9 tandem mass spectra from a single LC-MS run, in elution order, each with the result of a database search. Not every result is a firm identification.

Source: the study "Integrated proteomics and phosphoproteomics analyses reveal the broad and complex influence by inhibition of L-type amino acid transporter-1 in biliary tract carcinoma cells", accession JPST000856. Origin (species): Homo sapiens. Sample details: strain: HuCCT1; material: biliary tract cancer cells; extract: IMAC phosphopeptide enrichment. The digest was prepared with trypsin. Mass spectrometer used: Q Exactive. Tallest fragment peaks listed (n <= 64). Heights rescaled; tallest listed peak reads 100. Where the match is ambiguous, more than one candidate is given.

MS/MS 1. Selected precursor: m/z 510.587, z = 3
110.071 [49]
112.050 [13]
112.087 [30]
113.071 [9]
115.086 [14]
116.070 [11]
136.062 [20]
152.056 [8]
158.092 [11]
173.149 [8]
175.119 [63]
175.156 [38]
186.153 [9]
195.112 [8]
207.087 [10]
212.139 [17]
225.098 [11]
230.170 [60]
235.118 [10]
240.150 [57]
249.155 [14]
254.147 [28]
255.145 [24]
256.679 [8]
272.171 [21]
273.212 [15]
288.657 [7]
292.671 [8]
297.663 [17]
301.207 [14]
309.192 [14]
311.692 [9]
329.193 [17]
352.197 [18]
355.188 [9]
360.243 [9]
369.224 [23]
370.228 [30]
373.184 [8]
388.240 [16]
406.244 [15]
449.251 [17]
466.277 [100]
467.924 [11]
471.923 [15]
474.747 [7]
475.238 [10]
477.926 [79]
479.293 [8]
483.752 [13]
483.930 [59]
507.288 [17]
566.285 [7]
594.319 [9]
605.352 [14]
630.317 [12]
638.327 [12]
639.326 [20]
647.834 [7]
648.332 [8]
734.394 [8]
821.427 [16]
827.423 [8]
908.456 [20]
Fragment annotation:
110.071: Imm-H
112.087: Imm-R-17
158.092: y1-17
175.119: y1
195.112: internal PP
207.087: internal HS-18
225.098: internal HS
230.170: cleaved tag
254.147: b3-98^2+
255.145: y2-17
272.171: y2
273.212: a1
297.663: b4-98^2+
301.207: b1
311.692: y5^2+
352.197: y3-17
369.224: y3
370.228: b2-98
373.184: internal SER
449.251: y4-17
466.277: y4
477.926: p-98^3+
483.752: b7-98^2+
507.288: b3-98
566.285: y10-98^2+
594.319: b4-98
605.352: y5-17
734.394: y6-17
821.427: y7-17
908.456: y8-17
Matches:
- (tmt)-AS(ph)HSSERPPPR	0.80
- (tmt)-ASHS(ph)SERPPPR	0.15
Too few site-determining ions to place the modification firmly.

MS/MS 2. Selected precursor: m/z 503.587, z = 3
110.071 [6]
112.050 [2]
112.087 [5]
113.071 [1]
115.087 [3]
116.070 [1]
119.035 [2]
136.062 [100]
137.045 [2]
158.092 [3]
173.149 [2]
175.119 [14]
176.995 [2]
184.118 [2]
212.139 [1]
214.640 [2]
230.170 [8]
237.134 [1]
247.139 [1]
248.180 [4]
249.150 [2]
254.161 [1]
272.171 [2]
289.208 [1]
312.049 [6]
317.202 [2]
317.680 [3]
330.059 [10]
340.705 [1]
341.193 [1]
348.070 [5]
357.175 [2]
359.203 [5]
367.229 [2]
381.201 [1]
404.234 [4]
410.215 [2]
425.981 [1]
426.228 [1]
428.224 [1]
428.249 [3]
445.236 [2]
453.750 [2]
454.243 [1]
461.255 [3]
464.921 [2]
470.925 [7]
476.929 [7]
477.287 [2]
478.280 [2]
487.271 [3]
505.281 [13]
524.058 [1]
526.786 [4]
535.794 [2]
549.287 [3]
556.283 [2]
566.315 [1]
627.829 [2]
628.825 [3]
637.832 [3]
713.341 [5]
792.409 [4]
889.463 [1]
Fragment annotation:
112.087: Imm-R-17
158.092: y1-17
175.119: y1
230.170: cleaved tag
289.208: a1
317.202: b1
341.193: y3-18
359.203: y3
404.234: b2
428.224: y4-98
428.249: b6^2+
453.750: y8-98^2+
470.925: p-98^3+
477.287: a3
487.271: b3-18
505.281: b3
526.786: b8-98^2+
556.283: y5-98
Matches:
- (tmt)-SSTPPRQS(ph)PSR	0.95

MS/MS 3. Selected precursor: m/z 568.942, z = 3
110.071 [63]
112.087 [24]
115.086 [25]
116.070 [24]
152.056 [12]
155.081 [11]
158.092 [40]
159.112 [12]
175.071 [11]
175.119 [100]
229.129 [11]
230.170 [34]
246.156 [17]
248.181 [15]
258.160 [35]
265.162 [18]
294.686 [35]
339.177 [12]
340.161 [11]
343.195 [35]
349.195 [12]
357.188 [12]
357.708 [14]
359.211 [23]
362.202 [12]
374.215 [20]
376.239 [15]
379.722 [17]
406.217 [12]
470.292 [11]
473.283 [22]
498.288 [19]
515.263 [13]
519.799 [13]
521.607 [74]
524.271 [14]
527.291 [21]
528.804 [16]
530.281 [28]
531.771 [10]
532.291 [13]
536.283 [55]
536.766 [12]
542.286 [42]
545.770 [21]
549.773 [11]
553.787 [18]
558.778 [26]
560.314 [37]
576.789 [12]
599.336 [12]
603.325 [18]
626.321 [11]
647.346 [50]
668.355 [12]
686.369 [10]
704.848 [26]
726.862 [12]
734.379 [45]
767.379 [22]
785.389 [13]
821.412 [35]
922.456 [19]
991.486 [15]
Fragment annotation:
112.087: Imm-R-17
158.092: y1-17
175.071: internal SS
175.119: y1
229.129: y2-17
230.170: cleaved tag
246.156: y2
258.160: b2^2+
343.195: b4-98^2+
357.188: y3-17
359.211: b1
374.215: y3
473.283: y4
498.288: b2-17
524.271: b8-98^2+
536.283: p-98^3+
560.314: y5
599.336: b3-17
647.346: y6
734.379: y7
821.412: y8
922.456: y9
991.486: y10-98
Matches:
- (tmt)-ERTS(ph)TSSSSVQAR	0.95

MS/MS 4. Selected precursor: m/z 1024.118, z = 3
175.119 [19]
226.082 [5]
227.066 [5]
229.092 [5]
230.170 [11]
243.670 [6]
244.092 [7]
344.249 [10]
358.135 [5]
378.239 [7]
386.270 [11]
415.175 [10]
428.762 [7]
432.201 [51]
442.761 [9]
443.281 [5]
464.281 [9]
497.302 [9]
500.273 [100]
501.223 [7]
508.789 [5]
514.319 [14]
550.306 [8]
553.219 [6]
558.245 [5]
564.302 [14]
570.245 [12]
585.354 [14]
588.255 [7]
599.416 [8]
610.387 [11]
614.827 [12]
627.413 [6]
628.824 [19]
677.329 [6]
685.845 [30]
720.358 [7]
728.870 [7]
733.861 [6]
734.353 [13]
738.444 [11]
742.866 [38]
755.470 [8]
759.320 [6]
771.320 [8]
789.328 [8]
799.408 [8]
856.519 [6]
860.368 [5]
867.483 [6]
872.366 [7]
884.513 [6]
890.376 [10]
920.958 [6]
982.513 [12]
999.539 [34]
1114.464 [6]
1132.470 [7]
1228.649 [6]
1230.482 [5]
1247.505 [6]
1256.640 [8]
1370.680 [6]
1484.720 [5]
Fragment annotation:
175.119: y1
229.092: internal NN
230.170: cleaved tag
244.092: internal DQ
358.135: internal ENN
378.239: b4^2+
386.270: b1
415.175: y3-17
432.201: y3
442.761: b5^2+
497.302: b2-17
500.273: b6^2+
501.223: y4-98
564.302: b7^2+
588.255: y5-98
599.416: a3
610.387: b3-17
627.413: b3
628.824: b8^2+
677.329: b9-17^2+
685.845: b9^2+
733.861: b10-18^2+
734.353: b10-17^2+
738.444: b4-17
742.866: b10^2+
755.470: b4
789.328: y7-98
799.408: b11^2+
856.519: a5
867.483: b5-17
884.513: b5
890.376: y8-98
920.958: b13^2+
982.513: b6-17
999.539: b6
1132.470: y10-98
1228.649: a8
1247.505: y11-98
1256.640: b8
1370.680: b9
1484.720: b10
Matches:
- (tmt)-RQLQEDQENNLQDNQTSNSS(ph)PC(cam)R	0.95

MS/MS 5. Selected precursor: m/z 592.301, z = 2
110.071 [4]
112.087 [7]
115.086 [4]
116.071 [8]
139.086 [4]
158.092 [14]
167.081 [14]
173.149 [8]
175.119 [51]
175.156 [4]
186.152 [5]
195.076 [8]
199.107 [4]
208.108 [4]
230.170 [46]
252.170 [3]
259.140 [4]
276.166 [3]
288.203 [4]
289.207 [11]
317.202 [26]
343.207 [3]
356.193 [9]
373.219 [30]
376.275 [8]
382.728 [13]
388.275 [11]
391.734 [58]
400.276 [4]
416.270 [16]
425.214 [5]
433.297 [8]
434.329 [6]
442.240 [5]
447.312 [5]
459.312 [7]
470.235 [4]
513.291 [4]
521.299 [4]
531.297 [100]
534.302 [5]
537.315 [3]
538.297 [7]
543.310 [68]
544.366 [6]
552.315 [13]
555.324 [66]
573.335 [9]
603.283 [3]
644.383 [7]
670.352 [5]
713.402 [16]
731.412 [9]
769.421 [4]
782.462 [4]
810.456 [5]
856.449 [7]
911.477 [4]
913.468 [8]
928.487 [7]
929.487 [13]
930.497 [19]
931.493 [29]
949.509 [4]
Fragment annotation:
112.087: Imm-R-17
158.092: y1-17
175.119: y1
199.107: internal PT
230.170: cleaved tag
259.140: y2-17
276.166: y2
289.207: a1
317.202: b1
356.193: y3-17
373.219: y3
388.275: a2
416.270: b2
442.240: y4-98
513.291: b3-18
531.297: b3
543.310: p-98^2+
555.324: y5-98
644.383: b4
670.352: y6-98
713.402: b5-98
769.421: y7-98
810.456: b6-98
Matches:
- (tmt)-SVDIS(ph)PTR	0.99

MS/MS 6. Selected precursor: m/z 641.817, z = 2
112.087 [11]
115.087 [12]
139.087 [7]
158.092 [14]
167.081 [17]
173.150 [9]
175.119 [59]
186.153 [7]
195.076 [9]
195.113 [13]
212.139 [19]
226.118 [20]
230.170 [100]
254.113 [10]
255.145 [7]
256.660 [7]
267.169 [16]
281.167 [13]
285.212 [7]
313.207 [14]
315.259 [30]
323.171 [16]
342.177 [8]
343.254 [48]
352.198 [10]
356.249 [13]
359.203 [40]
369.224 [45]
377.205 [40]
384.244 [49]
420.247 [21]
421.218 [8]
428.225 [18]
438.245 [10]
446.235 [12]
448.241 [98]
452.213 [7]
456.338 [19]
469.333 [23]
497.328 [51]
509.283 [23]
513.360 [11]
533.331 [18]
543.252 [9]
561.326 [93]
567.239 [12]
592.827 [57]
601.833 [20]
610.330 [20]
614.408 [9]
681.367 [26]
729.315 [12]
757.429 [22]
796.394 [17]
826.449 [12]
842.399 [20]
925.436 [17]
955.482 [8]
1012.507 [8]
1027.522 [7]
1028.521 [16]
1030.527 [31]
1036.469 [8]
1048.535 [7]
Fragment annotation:
112.087: Imm-R-17
158.092: y1-17
175.119: y1
230.170: cleaved tag
315.259: a1
342.177: y3-17
343.254: b1
359.203: y3
428.225: y4-98
456.338: b2
513.360: b3
543.252: y5-98
592.827: p-98^2+
729.315: y7-98
757.429: b5
826.449: b6-98
842.399: y8-98
Matches:
- (tmt)-IIGEDS(ph)PSR	0.99

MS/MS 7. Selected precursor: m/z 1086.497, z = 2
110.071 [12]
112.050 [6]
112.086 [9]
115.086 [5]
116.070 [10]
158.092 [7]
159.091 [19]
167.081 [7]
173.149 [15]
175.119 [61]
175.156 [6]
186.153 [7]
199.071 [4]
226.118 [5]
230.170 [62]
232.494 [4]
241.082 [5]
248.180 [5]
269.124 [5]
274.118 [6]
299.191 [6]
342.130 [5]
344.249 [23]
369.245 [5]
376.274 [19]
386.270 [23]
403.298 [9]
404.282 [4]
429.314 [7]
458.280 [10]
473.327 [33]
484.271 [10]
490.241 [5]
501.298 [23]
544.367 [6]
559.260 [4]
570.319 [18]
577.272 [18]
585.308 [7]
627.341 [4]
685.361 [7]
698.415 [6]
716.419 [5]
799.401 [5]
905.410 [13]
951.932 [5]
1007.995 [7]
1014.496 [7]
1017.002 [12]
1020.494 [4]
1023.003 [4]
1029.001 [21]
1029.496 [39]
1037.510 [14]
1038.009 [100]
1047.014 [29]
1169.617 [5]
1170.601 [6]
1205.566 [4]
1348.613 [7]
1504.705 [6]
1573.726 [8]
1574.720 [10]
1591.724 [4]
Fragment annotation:
112.086: Imm-R-17
158.092: y1-17
159.091: Imm-W
175.119: y1
230.170: cleaved tag
386.270: b1
484.271: b2-17
490.241: y3
501.298: b2
559.260: y4-18
570.319: b3-98
577.272: y4
585.308: b10-98^2+
627.341: b4-98
905.410: y7
1037.510: p-98^2+
1169.617: b10-98
1348.613: y12
1504.705: y14
1573.726: y15-98
1574.720: y15-98 M+1
Matches:
- (tmt)-RDS(ph)GVGSGLEAQESWER	0.99

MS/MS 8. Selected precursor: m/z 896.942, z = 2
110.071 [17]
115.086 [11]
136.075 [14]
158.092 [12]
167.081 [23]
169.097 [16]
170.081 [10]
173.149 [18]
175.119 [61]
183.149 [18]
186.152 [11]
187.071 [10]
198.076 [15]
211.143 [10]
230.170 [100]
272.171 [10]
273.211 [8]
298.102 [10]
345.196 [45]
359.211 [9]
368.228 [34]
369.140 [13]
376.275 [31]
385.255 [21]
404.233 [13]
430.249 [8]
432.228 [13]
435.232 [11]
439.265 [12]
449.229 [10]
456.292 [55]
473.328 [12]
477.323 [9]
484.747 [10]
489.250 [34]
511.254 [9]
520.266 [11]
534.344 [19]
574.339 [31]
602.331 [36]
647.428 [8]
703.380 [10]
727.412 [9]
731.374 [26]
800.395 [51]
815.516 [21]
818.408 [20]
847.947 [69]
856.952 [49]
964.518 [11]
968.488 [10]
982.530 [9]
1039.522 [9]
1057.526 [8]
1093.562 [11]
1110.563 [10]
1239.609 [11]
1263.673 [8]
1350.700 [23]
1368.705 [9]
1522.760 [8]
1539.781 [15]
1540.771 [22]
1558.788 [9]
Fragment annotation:
158.092: y1-17
169.097: internal PA
175.119: y1
183.149: internal PL-28
211.143: internal PL
230.170: cleaved tag
345.196: b1
368.228: y3-17
385.255: y3
404.233: a2
432.228: b2
439.265: y4-17
456.292: y4
489.250: b3
574.339: a4
602.331: b4
703.380: a5
727.412: y7
731.374: b5
800.395: b6-98
847.947: p-98^2+
964.518: y10-98
968.488: b8-98
1039.522: b9-98
1093.562: y11-98
1110.563: b10-98
1239.609: b11-98
1263.673: y13-98
1350.700: y14-98
Matches:
- (tmt)-DSGLES(ph)PAAAEAPLR	0.99

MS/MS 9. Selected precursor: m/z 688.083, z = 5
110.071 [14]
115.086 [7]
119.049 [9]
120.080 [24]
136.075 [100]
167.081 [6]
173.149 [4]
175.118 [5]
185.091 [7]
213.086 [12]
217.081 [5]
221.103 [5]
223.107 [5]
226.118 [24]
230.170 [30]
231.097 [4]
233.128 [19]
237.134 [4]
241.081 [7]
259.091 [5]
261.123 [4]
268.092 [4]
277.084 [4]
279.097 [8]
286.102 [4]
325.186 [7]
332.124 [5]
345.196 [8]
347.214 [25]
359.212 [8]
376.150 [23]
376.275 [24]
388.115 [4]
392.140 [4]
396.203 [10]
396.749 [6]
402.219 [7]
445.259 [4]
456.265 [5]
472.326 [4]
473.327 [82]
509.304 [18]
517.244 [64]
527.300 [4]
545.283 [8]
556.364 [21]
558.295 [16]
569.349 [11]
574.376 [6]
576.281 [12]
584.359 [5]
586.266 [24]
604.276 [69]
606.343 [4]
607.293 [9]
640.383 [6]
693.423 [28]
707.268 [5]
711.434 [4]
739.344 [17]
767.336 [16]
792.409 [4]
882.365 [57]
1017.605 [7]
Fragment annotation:
110.071: Imm-H
120.080: Imm-F
136.075: Imm-Y
185.091: internal DP-28
213.086: internal DP
217.081: internal DT
226.118: internal PQ
230.170: cleaved tag
231.097: internal TE
237.134: internal VH
241.081: internal EE-18
259.091: internal EE
277.084: internal EM(ox)
279.097: internal YD
325.186: internal PQV
345.196: b1
347.214: y4-98^2+
376.150: internal YDP
376.275: y1
396.203: y4^2+
396.749: y5-98^2+
402.219: b2
473.327: y2
509.304: y7-98^2+
517.244: b3
556.364: y3-98
558.295: y7^2+
576.281: a4
586.266: b4-18
604.276: b4
693.423: y4-98
739.344: a5
767.336: b5
882.365: b6
1017.605: y7-98
Matches:
- (tmt)-DGDSYDPY(ph)DFSDTEEEM(ox)PQVHT(ph)PK(tmt)	0.45
- (tmt)-DGDSYDPYDFS(ph)DTEEEM(ox)PQVHT(ph)PK(tmt)	0.35
- (tmt)-DGDSYDPYDFSDT(ph)EEEM(ox)PQVHT(ph)PK(tmt)	0.20
Too few site-determining ions to place the modification firmly.